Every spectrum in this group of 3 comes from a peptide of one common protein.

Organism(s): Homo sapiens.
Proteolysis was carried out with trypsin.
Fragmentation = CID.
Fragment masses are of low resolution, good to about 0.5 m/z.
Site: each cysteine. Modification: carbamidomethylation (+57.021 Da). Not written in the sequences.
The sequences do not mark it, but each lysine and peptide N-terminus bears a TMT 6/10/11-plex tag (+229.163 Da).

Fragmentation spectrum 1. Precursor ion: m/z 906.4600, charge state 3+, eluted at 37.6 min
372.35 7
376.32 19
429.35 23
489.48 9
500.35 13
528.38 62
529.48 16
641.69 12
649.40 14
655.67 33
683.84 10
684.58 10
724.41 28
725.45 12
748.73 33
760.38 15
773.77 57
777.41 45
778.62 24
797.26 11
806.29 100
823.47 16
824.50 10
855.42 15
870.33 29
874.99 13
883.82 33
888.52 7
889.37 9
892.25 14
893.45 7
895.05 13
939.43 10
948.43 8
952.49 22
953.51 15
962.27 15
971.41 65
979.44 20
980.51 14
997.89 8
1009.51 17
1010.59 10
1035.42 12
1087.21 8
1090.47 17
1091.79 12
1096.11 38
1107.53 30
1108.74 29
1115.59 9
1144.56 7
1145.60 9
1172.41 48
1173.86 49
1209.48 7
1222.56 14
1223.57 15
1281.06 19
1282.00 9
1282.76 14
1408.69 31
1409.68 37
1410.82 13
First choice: AAGVPVVEGYHGEDQSDQCLK (99%)
Peak assignments:
372.35 7 b2
376.32 19 y1
429.35 23 b3
489.48 9 ?
500.35 13 a4
528.38 62 b4
529.48 16 b4 isotope
641.69 12 ?
649.40 14 y3
655.67 33 b11^2+
683.84 10 b12^2+
684.58 10 ?
724.41 28 b6
725.45 12 b6 isotope
748.73 33 b13^2+
760.38 15 y4-NH3
773.77 57 y11^2+
777.41 45 y4
778.62 24 ?
797.26 11 ?
806.29 100 b14^2+ or y20^3+
823.47 16 b7
824.50 10 b7 isotope
855.42 15 ?
870.33 29 b15^2+
874.99 13 ?
883.82 33 y13^2+
888.52 7 ?
889.37 9 ?
892.25 14 ?
893.45 7 ?
895.05 13 ?
939.43 10 ?
948.43 8 ?
952.49 22 b8
953.51 15 b8 isotope
962.27 15 ?
971.41 65 b17^2+
979.44 20 y6
980.51 14 y6 isotope
997.89 8 y15^2+
1009.51 17 b9
1010.59 10 b9 isotope
1035.42 12 b18^2+
1087.21 8 y17-NH3^2+
1090.47 17 y7-NH3
1091.79 12 ?
1096.11 38 ?
1107.53 30 y7
1108.74 29 ?
1115.59 9 ?
1144.56 7 ?
1145.60 9 ?
1172.41 48 ?
1173.86 49 y19^2+
1209.48 7 y20^2+
1222.56 14 y8
1223.57 15 ?
1281.06 19 ?
1282.00 9 ?
1282.76 14 ?
1408.69 31 y10
1409.68 37 ?
1410.82 13 ?

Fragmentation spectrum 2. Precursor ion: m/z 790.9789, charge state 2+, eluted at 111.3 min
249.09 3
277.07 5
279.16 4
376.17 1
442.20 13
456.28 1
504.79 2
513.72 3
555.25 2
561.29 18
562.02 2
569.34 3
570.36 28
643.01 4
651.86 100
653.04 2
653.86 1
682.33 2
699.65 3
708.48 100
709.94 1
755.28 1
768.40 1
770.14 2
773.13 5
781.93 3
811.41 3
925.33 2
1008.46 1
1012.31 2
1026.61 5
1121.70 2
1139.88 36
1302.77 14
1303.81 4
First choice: LIILENTIYLF (99%)
Peak assignments:
249.09 3 ?
277.07 5 ?
279.16 4 y2
376.17 1 ?
442.20 13 y3
456.28 1 b2
504.79 2 ?
513.72 3 ?
555.25 2 y4
561.29 18 ?
562.02 2 ?
569.34 3 b3
570.36 28 ?
643.01 4 ?
651.86 100 ?
653.04 2 ?
653.86 1 ?
682.33 2 b4
699.65 3 ?
708.48 100 ?
709.94 1 ?
755.28 1 ?
768.40 1 ?
770.14 2 ?
773.13 5 ?
781.93 3 prec-H2O^2+
811.41 3 b5
925.33 2 ?
1008.46 1 ?
1012.31 2 ?
1026.61 5 b7
1121.70 2 b8-H2O
1139.88 36 b8
1302.77 14 b9
1303.81 4 b9 isotope

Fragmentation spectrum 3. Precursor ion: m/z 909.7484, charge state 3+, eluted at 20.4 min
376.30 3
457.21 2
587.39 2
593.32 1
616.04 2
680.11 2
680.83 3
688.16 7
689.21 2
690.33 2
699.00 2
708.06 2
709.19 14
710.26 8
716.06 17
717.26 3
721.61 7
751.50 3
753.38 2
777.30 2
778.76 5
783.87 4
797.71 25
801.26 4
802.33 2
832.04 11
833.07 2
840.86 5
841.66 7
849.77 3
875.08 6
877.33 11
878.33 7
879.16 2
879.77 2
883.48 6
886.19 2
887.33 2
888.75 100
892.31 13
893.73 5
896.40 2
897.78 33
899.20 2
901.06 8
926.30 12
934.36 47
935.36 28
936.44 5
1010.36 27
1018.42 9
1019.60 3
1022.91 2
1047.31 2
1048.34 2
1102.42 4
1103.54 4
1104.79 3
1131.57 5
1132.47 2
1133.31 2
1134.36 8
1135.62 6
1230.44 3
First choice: NSMHVDMADEAYSIGPAPSQQSY (99%)
Peak assignments:
376.30 3 ?
457.21 2 ?
587.39 2 ?
593.32 1 ?
616.04 2 ?
680.11 2 ?
680.83 3 ?
688.16 7 ?
689.21 2 ?
690.33 2 ?
699.00 2 ?
708.06 2 ?
709.19 14 y6
710.26 8 y6 isotope
716.06 17 b11^2+
717.26 3 ?
721.61 7 ?
751.50 3 ?
753.38 2 ?
777.30 2 ?
778.76 5 ?
783.87 4 ?
797.71 25 b12^2+
801.26 4 ?
802.33 2 ?
832.04 11 b13-H2O^2+
833.07 2 ?
840.86 5 b13^2+
841.66 7 ?
849.77 3 ?
875.08 6 ?
877.33 11 y8
878.33 7 y8 isotope
879.16 2 ?
879.77 2 ?
883.48 6 ?
886.19 2 ?
887.33 2 ?
888.75 100 b14-H2O^2+ or b14-NH3^2+
892.31 13 ?
893.73 5 ?
896.40 2 ?
897.78 33 b14^2+
899.20 2 ?
901.06 8 ?
926.30 12 b15^2+
934.36 47 y9
935.36 28 y9 isotope
936.44 5 ?
1010.36 27 b17^2+
1018.42 9 ?
1019.60 3 ?
1022.91 2 ?
1047.31 2 y10
1048.34 2 ?
1102.42 4 ?
1103.54 4 ?
1104.79 3 ?
1131.57 5 ?
1132.47 2 ?
1133.31 2 ?
1134.36 8 y11
1135.62 6 ?
1230.44 3 b9

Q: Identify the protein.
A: Methylcrotonoyl-CoA carboxylase subunit alpha, mitochondrial (MCCC1, Q96RQ3).

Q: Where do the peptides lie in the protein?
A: NSMHVDMADEAYSIGPAPSQQSY (85-107), AAGVPVVEGYHGEDQSDQCLK (172-192), LIILENTIYLF (611-621).

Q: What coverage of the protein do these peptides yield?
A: 55 of the 725 residues, or 8%.